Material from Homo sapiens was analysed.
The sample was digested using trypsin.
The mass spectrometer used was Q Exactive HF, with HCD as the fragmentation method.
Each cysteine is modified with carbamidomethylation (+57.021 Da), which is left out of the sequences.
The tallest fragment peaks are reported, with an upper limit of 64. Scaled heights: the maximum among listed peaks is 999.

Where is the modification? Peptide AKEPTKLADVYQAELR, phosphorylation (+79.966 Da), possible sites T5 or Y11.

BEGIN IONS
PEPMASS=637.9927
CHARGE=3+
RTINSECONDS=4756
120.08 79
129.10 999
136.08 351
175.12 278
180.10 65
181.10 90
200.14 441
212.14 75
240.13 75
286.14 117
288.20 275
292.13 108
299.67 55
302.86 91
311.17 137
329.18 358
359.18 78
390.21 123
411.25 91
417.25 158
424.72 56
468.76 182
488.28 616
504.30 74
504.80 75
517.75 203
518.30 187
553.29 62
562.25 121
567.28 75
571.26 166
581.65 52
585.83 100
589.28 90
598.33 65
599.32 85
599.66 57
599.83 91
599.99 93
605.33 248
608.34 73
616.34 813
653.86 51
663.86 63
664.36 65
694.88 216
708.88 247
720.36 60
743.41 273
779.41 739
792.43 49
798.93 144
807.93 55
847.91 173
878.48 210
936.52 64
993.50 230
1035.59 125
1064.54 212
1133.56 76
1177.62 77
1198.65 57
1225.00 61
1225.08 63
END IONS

It sits on T5: AKEPT[Phospho]KLADVYQAELR. It is T5, and not Y11, that fits y6 at 779.41, y8 at 993.50 and y9 at 1064.54.

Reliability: firm
Annotation: 175.12 (y1), 288.20 (y2), 417.25 (y3), 488.28 (y4), 616.34 (y5), 779.41 (y6), 390.21 (y6^2), 878.48 (y7), 993.50 (y8), 1064.54 (y9), 1177.62 (y10), 200.14 (b2), 329.18 (b3), 424.72 (b7^2), 517.75 (b9^2), 1133.56 (b10), 567.28 (b10^2), 598.33 (y5-18), 599.32 (y5-17), 299.67 (y5-18^2), 694.88 (y12-98^2), 743.41 (y13-98^2), 807.93 (y14-98^2), 847.91 (y14-18^2), 311.17 (b3-18), 411.25 (b8-98^2), 936.52 (b9-98), 468.76 (b9-98^2), 1035.59 (b10-98), 518.30 (b10-98^2), 1198.65 (b11-98), 599.83 (b11-98^2), 663.86 (b12-98^2), 605.33 (precursor-98^3), 286.14 (int(ADV)), 292.13 (int(YQ)), 136.08 (imm. Y), 664.36 (b12-98^2 iso1)